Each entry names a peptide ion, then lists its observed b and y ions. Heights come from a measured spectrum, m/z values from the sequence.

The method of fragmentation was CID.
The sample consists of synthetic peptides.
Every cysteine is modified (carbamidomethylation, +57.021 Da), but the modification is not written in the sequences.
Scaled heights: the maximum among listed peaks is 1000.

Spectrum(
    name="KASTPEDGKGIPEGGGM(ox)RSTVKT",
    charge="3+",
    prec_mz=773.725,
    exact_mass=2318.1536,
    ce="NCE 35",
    m_z=[248.160, 388.219, 486.243, 505.258, 542.785, 591.312, 614.314, 618.306, 655.833, 684.344, 691.410, 703.359, 712.854, 729.341, 741.365, 786.363, 795.917, 853.431, 914.458, 936.449, 952.488, 966.478, 971.479, 986.973, 1009.510, 1017.002, 1036.507, 1060.518, 1084.563, 1096.037, 1100.555, 1138.552, 1235.605, 1310.659, 1405.710],
    i=[39, 78, 39, 118, 157, 20, 78, 647, 118, 39, 137, 118, 529, 373, 196, 39, 529, 78, 98, 39, 39, 1000, 39, 59, 137, 157, 549, 471, 569, 471, 39, 39, 353, 39, 20],
    ion=["y2", "b4", "b10++", "y10++", "b11++", "b12++", "b6", "y12++", "b13++", "b14++", "y6", "y14++", "b15++", "b7", "b16++", "b8", "y16++", "y17++", "b9", "b19++", "y9", "y19++", "b10", "b20++", "y10", "y20++", "b21++", "y21++", "b11", "y22++", "b22++", "y11", "y12", "b13", "y14"]
)

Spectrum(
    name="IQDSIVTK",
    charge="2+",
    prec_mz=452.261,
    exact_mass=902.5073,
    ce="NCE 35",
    m_z=[147.113, 242.150, 248.160, 347.229, 357.177, 395.719, 444.209, 547.345, 662.372, 757.409, 790.430],
    i=[20, 260, 30, 30, 40, 90, 320, 50, 1000, 10, 120],
    ion=["y1", "b2", "y2", "y3", "b3", "y7++", "b4", "y5", "y6", "b7", "y7"]
)

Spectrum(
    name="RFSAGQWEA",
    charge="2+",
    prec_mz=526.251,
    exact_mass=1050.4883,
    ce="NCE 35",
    m_z=[219.098, 304.177, 391.209, 405.177, 417.206, 462.246, 481.728, 519.267, 590.257, 647.326, 661.294, 833.405, 962.448],
    i=[20, 10, 30, 80, 90, 30, 1000, 10, 20, 150, 20, 150, 20],
    ion=["y2", "b2", "b3", "y3", "b7++", "b4", "b8++", "b5", "y5", "b6", "y6", "b7", "b8"]
)

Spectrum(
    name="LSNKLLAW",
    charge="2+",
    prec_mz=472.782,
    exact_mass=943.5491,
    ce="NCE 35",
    m_z=[201.123, 205.097, 276.134, 370.737, 389.218, 443.261, 502.302, 556.345, 630.397, 669.429, 740.466, 744.440, 831.472],
    i=[110, 600, 520, 10, 60, 70, 50, 90, 50, 620, 1000, 380, 130],
    ion=["b2", "y1", "y2", "b7++", "y3", "b4", "y4", "b5", "y5", "b6", "b7", "y6", "y7"]
)

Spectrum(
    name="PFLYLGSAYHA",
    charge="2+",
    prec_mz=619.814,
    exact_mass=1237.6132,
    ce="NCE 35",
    m_z=[227.114, 245.128, 358.213, 359.680, 390.177, 461.214, 497.753, 521.276, 548.246, 571.287, 575.290, 605.268, 634.360, 691.381, 718.352, 778.413, 849.451, 881.415, 994.499, 1012.514, 1141.568],
    i=[80, 360, 390, 110, 90, 160, 40, 370, 300, 30, 1000, 760, 250, 90, 420, 20, 40, 380, 440, 100, 20],
    ion=["y2", "b2", "b3", "y7++", "y3", "y4", "y9++", "b4", "y5", "y10++", "b10++", "y6", "b5", "b6", "y7", "b7", "b8", "y8", "y9", "b9", "y10"]
)

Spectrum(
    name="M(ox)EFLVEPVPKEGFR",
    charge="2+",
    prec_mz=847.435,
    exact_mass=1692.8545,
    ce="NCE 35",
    m_z=[277.085, 379.209, 424.154, 508.251, 537.238, 579.319, 635.861, 636.346, 709.396, 733.399, 765.349, 773.917, 832.468, 929.520, 961.470, 1058.523, 1157.631, 1270.715, 1315.660, 1417.784],
    i=[56, 56, 250, 56, 139, 56, 56, 167, 361, 500, 167, 28, 83, 1000, 111, 667, 333, 139, 56, 28],
    ion=["b2", "y3", "b3", "y4", "b4", "y10++", "y11++", "y5", "y12++", "y6", "b6", "y13++", "y7", "y8", "b8", "b9", "y10", "y11", "b11", "y12"]
)

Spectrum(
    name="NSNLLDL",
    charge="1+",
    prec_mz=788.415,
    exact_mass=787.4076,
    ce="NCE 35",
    m_z=[316.125, 360.213, 429.209, 473.297, 542.293, 587.340, 657.320, 674.372],
    i=[160, 100, 490, 290, 810, 70, 1000, 40],
    ion=["b3", "y3", "b4", "y4", "b5", "y5", "b6", "y6"]
)

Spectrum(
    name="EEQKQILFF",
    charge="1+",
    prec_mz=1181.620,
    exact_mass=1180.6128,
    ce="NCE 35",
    m_z=[387.151, 515.246, 643.305, 667.381, 756.389, 795.476, 869.473, 923.535, 1016.541, 1052.578],
    i=[30, 50, 120, 30, 380, 70, 510, 90, 1000, 20],
    ion=["b3", "b4", "b5", "y5", "b6", "y6", "b7", "y7", "b8", "y8"]
)

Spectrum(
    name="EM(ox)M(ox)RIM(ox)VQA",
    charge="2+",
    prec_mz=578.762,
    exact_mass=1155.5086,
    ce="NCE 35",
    m_z=[218.114, 317.182, 420.674, 464.217, 470.208, 514.240, 534.238, 693.306, 840.341, 939.410],
    i=[111, 148, 74, 222, 333, 37, 1000, 74, 111, 222],
    ion=["y2", "y3", "b6++", "y4", "b7++", "y8++", "b8++", "b5", "b6", "b7"]
)

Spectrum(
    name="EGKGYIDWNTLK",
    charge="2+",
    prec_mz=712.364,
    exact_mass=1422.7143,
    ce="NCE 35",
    m_z=[535.251, 619.332, 648.335, 661.367, 763.362, 776.394, 889.478, 1052.541, 1109.563],
    i=[200, 600, 700, 1000, 300, 800, 600, 200, 900],
    ion=["b5", "y10++", "b6", "y5", "b7", "y6", "y7", "y8", "y9"]
)